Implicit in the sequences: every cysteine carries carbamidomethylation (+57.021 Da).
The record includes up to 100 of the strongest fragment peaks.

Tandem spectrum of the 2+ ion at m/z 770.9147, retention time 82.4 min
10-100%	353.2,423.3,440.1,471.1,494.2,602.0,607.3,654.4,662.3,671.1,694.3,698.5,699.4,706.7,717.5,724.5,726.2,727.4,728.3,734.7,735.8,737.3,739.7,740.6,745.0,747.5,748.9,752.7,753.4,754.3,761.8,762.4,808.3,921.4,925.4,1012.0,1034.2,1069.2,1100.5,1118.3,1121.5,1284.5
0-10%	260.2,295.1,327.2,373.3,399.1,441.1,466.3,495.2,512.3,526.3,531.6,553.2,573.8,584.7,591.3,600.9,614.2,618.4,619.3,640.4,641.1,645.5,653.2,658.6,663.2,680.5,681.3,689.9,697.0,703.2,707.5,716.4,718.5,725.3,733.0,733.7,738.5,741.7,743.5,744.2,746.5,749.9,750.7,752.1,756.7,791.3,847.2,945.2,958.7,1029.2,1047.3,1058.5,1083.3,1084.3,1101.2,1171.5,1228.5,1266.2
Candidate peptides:
  SQGFSLLNSLAGANR(+6) (confident, 99%)
PTMs: a heavy SILAC label on R15
Monoisotopic mass: 1539.8101 Da
Mass error: +3.1 ppm
Explained intensity: 25%
Cleavages seen: 9 of 14
Species: Mus musculus
Measured neutral mass: 1539.815 Da
Marked peaks:
y2 295.1
y4 423.3
y5 494.2
y6 607.3
y7 694.3
y8 808.3
y9 921.4
y11 1121.5
y14^2 727.4
b8 847.2
b10 1047.3
y8-NH3 791.3
b11-H2O 1100.5
b13-H2O 1228.5
precursor-H2O^2 761.8
y5 M+1 495.2

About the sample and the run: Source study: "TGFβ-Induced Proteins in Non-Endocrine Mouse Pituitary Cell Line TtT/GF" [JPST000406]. Sample origin: Mus musculus. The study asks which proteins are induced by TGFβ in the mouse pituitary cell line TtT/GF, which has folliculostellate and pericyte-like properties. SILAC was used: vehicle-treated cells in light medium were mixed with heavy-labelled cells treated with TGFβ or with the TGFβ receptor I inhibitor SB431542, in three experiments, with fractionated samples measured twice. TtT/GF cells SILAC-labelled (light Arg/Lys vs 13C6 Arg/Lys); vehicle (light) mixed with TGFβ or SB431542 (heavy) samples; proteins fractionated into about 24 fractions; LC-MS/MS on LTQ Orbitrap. Sample conditions: strain: TtT/GF; material: cultured cells; silac mix: vehicle (light) and SB431542 TGFβ receptor I inhibitor (heavy); fraction: fraction 20. Digested with trypsin. MS/MS acquired on LTQ Orbitrap. Low-resolution MS/MS; allow 0.5 m/z on fragment masses.